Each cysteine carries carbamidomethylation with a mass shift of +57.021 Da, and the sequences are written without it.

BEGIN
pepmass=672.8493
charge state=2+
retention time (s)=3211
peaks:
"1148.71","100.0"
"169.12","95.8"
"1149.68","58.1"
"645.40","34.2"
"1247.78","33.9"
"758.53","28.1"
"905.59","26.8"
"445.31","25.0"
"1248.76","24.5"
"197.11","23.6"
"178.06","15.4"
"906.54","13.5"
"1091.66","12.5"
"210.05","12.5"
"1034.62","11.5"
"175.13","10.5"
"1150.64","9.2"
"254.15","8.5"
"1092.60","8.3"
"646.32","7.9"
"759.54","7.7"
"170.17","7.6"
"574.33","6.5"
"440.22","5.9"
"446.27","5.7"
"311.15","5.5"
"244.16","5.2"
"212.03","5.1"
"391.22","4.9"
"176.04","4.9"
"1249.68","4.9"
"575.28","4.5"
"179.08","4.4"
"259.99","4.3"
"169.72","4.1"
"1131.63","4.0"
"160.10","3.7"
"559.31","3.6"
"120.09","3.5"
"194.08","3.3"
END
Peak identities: 1148.71 -> y12+; 169.12 -> a2+; 1149.68 -> y12+ isotope; 645.40 -> y7+; 1247.78 -> y13+; 758.53 -> y8+; 905.59 -> y9+; 445.31 -> y5+; 1248.76 -> y13+ isotope; 197.11 -> b2+; 906.54 -> y9+ isotope; 1091.66 -> y11+; 1034.62 -> y10+; 175.13 -> y1+; 254.15 -> b3+; 1092.60 -> y11+ isotope; 646.32 -> y7+ isotope; 759.54 -> y8+ isotope; 574.33 -> y6+; 440.22 -> b5+; 446.27 -> y5+ isotope; 311.15 -> b4+; 1131.63 -> y12-NH3+; 559.31 -> a6+; 120.09 -> immonium F
Leading candidate: PVGGEFLAEGGGVR
ID confidence: 99%
Mods: none; Chemical formula: C59H93N17O19; Monoisotopic mass: 1343.6834 Da; Mass error: +0.5 ppm; Bonds covered: 10 of 13; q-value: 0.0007; Observed mass: 1343.684 Da

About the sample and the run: Digestion: trypsin. Acquired with HCD fragmentation. Fragment tolerance: 0.5 m/z.